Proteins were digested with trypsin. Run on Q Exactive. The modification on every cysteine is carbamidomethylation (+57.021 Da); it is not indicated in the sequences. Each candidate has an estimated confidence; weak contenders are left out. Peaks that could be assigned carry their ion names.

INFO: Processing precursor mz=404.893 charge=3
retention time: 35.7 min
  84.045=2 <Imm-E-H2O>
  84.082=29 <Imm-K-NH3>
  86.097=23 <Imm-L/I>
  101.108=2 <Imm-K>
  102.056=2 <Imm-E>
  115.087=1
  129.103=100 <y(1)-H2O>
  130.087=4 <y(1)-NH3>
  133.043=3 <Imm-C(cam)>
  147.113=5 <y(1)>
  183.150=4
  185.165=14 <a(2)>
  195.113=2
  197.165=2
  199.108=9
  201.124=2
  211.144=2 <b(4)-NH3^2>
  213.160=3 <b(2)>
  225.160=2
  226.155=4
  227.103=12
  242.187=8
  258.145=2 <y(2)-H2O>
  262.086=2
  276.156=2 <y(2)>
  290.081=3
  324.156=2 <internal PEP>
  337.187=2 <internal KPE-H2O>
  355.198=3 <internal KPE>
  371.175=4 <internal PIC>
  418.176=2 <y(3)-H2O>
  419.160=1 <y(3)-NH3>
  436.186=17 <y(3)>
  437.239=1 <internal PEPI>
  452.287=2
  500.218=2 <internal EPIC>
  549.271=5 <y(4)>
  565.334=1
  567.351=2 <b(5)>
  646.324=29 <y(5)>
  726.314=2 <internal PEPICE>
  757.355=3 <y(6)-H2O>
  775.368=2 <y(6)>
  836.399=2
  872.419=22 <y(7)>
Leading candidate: VLKPEPICEK
ID confidence: 0.99
Not ruled out: nothing close
Mods: only the fixed ones | Chemical formula: C54H93N13O16S | Cleavages seen: 8 of 9 | Observed mass: 1211.657 Da | Order not fixed by the main ion series: V1-L2